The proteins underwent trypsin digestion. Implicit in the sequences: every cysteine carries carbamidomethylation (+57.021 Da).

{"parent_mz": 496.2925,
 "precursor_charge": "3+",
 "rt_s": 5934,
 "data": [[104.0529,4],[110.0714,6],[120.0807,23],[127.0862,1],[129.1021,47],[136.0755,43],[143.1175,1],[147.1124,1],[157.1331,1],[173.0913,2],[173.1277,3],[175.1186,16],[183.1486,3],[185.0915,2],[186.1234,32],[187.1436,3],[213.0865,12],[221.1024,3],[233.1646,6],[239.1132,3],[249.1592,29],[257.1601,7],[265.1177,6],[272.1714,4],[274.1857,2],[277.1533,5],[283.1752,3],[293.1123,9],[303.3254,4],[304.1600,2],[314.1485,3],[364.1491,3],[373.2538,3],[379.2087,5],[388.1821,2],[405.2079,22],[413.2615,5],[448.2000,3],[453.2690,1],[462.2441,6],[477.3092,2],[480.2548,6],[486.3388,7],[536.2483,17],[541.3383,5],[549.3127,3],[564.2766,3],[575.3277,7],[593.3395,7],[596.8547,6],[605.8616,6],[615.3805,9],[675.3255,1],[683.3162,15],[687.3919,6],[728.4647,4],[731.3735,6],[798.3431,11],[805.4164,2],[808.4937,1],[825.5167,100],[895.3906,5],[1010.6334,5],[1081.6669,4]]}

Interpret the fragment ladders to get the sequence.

With a charge of 3+, the precursor at m/z 496.2925 amounts to 1485.856 Da as a neutral molecule.

The y-ion series, read from the C-terminus, with a start of 19.018 (water plus a proton):
y1 175.1186: +156.1008 = R
y2 274.1857: +99.0671 = V
y3 373.2538: +99.0681 = V
y4 486.3388: +113.0850 = L/I
y5 615.3805: +129.0417 = E
y6 728.4647: +113.0842 = L/I
y7 825.5167: +97.0520 = P
y9 1010.6334: +185.1167 = maybe G + K; order not shown
y10 1081.6669: +71.0335 = A
From the last y ion to the intact peptide (MH+): 405.20 = a gap of unknown composition

Reading, N- to C-terminus: [405.20 Da]A[185.1167 Da]PLELVVR (unresolved stretches are given as masses). L = Leu or Ile.

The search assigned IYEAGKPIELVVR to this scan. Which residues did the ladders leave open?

The gap of 405.20 is IYE, calculated 405.190.
The gap of 185.1167 is GK, calculated 185.116.
Its calculated mass is 1485.856 Da, and the precursor gives 1485.856.

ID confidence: very strong
Assigned peaks:
  175.1186 y1
  274.1857 y2
  373.2538 y3
  486.3388 y4
  615.3805 y5
  728.4647 y6
  825.5167 y7
  413.2615 y7^2
  477.3092 y8^2
  1010.6334 y9
  1081.6669 y10
  541.3383 y10^2
  605.8616 y11^2
  687.3919 y12^2
  277.1533 b2
  257.1601 y2-NH3
  808.4937 y7-NH3
  596.8547 y11-H2O^2
  388.1821 b3-H2O
  249.1592 a2
  186.1234 int GK
  265.1177 int YE-CO
  283.1752 int GKP
  293.1123 int YE
  364.1491 int YEA
  453.2690 int PIEL
  136.0755 Imm-Y
Likely also present: LQHTLPDFMTER (3+), giving y2 304.1600, b3 379.2087, y3 405.2079, b4 480.2548, y4 536.2483, b5 593.3395, y5 683.3162, y6 798.3431, b7 805.4164, y7 895.3906